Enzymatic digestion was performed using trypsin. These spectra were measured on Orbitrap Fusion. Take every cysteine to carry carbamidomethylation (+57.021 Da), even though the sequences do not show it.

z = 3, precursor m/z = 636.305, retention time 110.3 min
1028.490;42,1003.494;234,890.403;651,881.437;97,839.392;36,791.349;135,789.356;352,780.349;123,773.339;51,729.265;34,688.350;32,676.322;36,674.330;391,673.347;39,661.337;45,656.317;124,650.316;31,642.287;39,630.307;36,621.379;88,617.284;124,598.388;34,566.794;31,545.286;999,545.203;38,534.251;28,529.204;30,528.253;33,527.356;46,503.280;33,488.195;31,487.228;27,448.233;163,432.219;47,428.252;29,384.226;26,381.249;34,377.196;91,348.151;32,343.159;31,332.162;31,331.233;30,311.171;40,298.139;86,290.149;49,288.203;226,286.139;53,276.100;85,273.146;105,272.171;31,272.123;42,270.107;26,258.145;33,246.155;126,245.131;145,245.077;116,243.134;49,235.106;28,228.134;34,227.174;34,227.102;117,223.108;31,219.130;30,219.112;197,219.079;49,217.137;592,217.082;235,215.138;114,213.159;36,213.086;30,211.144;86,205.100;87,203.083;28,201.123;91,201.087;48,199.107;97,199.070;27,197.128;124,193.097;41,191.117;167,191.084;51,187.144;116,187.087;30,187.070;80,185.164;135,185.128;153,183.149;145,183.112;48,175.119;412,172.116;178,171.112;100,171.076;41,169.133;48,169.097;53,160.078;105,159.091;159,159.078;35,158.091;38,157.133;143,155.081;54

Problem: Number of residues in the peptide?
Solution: It contains 18 residues.

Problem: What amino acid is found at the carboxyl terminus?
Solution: Arginine, written R.

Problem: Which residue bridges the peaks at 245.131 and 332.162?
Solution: It works out to 87.031, which fits serine (S) (residue mass 87.032).

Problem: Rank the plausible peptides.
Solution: MISMGVDGLITDEPAMAR
Posterior probability: 0.99

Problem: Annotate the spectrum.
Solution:
ion	m/z
y1	175.119
y2	246.155
y3	377.196
y4	448.233
y5	545.286
y5²⁺	273.146
y6	674.330
y7	789.356
y8	890.403
y9	1003.494
b2	245.131
b3	332.162
b8	791.349
y1-NH3	158.091
y5-NH3	528.253
y6-H2O	656.317
b8-H2O	773.339
a2	217.137
prec-H2O³⁺	630.307
internal-PA	169.097
internal-GL	171.112
internal-IS-H2O	183.112
internal-IT-CO	187.144
internal-SM-CO	191.084
internal-IT-H2O	197.128
internal-TD-H2O	199.070
internal-EP-CO	199.107
internal-IS	201.123
internal-AM	203.083
internal-IT	215.138
internal-TD	217.082
internal-SM	219.079
internal-EP	227.102
internal-LI	227.174
internal-DE	245.077
internal-GVD	272.123
internal-SMG	276.100
internal-DGL	286.139
internal-EPA	298.139

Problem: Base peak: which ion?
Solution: Peak at m/z 545.286, assigned y5: the last 5 residues (PAMAR), charge 1+.